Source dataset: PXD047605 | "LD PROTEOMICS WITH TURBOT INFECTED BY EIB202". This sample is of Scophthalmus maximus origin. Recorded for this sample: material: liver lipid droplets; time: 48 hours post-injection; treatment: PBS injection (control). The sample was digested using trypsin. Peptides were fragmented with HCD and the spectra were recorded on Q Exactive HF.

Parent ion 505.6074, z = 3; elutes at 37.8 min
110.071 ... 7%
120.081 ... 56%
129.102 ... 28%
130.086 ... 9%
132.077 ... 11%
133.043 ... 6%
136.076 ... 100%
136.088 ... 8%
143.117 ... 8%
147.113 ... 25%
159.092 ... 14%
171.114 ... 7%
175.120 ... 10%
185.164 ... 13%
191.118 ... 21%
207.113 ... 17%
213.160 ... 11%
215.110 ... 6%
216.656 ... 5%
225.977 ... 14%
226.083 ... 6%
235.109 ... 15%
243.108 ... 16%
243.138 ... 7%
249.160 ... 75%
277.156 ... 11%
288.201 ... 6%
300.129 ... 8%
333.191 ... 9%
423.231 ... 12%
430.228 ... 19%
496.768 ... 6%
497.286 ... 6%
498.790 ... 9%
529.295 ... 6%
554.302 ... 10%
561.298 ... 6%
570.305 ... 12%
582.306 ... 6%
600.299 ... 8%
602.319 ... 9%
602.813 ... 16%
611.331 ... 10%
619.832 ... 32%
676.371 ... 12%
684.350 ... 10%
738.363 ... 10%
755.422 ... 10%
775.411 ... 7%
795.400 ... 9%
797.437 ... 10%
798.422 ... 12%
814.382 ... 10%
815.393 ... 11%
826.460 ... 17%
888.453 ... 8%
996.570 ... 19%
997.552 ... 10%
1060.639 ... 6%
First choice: YINQGIAHALTWK [99%]
Monoisotopic mass: 1513.8041 Da | Bonds covered: 7 of 12 | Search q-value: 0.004 | Measured neutral mass: 1513.800 Da
Matched peaks: 110.071 [imm(H)]; 129.102 [y(1)-18]; 130.086 [y(1)-17]; 136.076 [imm(Y)]; 143.117 [GI-28 internal]; 147.113 [y(1)]; 159.092 [imm(W)]; 171.114 [GI internal]; 243.108 [NQ internal]; 249.160 [a(2)]; 277.156 [b(2)]; 300.129 [NQG internal]; 333.191 [y(2)]; 498.790 [y(9)^2]; 554.302 [y(10)-17^2]; 611.331 [y(11)-17^2]; 619.832 [y(11)^2]; 676.371 [y(12)^2]; 755.422 [y(6)]; 826.460 [y(7)]; 996.570 [y(9)]